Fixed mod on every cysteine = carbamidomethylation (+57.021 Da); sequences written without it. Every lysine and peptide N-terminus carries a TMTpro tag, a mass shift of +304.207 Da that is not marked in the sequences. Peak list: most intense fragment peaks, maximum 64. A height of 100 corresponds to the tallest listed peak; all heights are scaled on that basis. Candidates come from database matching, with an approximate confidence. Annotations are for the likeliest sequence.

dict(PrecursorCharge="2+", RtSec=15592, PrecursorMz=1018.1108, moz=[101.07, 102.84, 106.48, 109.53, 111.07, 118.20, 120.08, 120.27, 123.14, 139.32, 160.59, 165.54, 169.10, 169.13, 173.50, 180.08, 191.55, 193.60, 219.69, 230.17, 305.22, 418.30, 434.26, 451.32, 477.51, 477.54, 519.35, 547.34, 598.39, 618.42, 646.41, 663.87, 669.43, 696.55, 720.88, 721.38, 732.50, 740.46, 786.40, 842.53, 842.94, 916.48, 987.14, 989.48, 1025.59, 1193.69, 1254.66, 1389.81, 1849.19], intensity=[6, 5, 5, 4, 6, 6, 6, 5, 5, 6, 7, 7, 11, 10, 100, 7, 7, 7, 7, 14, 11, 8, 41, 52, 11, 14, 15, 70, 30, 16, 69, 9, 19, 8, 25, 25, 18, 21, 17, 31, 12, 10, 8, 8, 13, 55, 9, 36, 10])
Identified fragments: 451.32 (y1); 598.39 (y2); 669.43 (y3); 740.46 (y4); 1025.59 (y7); 1193.69 (y9); 1389.81 (y11); 434.26 (b1); 547.34 (b2); 646.41 (b3); 842.53 (b5); 519.35 (a2); 618.42 (a3); 169.10 (internal PA); 120.08 (imm(F)); 305.22 (tag ion)
ID: EIVPVPAEGVAAFK 0.99
Molecular formula: C83[13C]14H157N17[15N]4O25; Explained intensity: 55%; Bond coverage: 9 of 13; Protein: E3 ubiquitin-protein ligase TRIM56 (Trim56, Q80VI1); Protein positions: 61-74; Organism: Mus musculus; Observed mass: 2034.207 Da; Order not fixed by the main ion series: P4-V5, P6-A7, E8-V10

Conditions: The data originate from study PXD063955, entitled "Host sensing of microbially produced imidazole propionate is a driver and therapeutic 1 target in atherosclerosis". The sample under study is from Mus musculus. Proteolysis: trypsin. Fragmentation was carried out by HCD, with Orbitrap Fusion as the instrument.